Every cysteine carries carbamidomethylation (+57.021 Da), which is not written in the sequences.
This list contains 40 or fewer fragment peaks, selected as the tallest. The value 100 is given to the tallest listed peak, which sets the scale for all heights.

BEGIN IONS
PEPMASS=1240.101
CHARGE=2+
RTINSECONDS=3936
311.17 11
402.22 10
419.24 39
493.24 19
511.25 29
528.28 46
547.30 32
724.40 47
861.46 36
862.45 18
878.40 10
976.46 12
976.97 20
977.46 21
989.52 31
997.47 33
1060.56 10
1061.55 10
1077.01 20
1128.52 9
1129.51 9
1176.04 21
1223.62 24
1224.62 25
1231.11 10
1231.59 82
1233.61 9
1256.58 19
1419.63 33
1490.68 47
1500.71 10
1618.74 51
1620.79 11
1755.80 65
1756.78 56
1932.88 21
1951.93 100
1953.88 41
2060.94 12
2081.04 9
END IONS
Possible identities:
  KAEAQPVHQAYQMSSFEQPFR	99%
Modified residues: none
Calculated mass: 2478.1750 Da
Protein's organism: Homo sapiens
Neutral mass: 2478.187 Da
Fragment assignments: b3-18 311.17 | y3-17 402.22 | y3 419.24 | b5-17 511.25 | b5 528.28 | y4 547.30 | b7 724.40 | b8 861.46 | y14^2 878.40 | y16^2 976.46 | b9 989.52 | y8 997.47 | b10 1060.56 | y9 1128.52 | y20^2 1176.04 | b11 1223.62 | b11 M+1 1224.62 | precursor-18^2 1231.11 | precursor-17^2 1231.59 | y10 1256.58 | y11 1419.63 | y12 1490.68 | y13 1618.74 | y14 1755.80 | b17 1932.88 | y16 1951.93 | b18 2060.94

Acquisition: Source species: Homo sapiens. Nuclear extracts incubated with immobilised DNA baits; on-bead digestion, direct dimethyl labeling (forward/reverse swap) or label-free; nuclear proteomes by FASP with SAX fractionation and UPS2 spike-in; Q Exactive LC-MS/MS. The peptides come from proteins digested with trypsin. The technique used to fragment the peptides was HCD.